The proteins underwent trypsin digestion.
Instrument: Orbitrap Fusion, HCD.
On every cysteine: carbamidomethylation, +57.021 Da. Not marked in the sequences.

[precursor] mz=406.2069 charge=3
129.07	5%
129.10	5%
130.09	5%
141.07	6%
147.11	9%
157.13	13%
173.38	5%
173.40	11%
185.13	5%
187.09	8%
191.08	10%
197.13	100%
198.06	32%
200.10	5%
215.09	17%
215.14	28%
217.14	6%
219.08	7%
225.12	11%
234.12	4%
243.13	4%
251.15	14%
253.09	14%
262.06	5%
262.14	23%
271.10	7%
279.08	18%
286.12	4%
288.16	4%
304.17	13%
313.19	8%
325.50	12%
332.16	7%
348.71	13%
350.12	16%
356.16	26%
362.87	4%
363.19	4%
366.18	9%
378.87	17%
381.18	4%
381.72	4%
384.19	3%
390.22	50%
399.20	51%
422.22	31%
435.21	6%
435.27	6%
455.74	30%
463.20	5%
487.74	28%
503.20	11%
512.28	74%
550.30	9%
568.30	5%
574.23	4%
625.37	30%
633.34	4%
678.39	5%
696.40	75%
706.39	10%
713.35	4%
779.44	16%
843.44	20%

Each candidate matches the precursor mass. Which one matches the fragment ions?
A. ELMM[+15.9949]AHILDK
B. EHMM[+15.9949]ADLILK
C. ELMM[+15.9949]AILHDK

C. The b and y ions that match come to 10 for A, 1 for B and 13 for C.

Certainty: 99%
Fragment annotation: 147.11 = y1, 262.14 = y2, 399.20 = y3, 200.10 = y3 2+, 512.28 = y4, 625.37 = y5, 313.19 = y5 2+, 696.40 = y6, 348.71 = y6 2+, 843.44 = y7, 422.22 = y7 2+, 487.74 = y8 2+, 325.50 = y8 3+, 363.19 = y9 3+, 243.13 = b2, 129.10 = y1-H2O, 130.09 = y1-NH3, 381.18 = y3-H2O, 678.39 = y6-H2O, 779.44 = y7-CH4SO, 390.22 = y7-CH4SO 2+, 455.74 = y8-CH4SO 2+, 225.12 = b2-H2O, 356.16 = b3-H2O, 503.20 = b4-H2O, 574.23 = b5-H2O, 215.14 = a2, 157.13 = AI-CO internal, 185.13 = AI internal, 191.08 = M[+15.9949]A-CO internal, 219.08 = M[+15.9949]A internal, 251.15 = LH internal, 253.09 = HD internal, 279.08 = MM[+15.9949] internal, 332.16 = M[+15.9949]AI internal, 350.12 = MM[+15.9949]A internal, 366.18 = LHD internal, 435.27 = AILH internal, 463.20 = LMM[+15.9949]A internal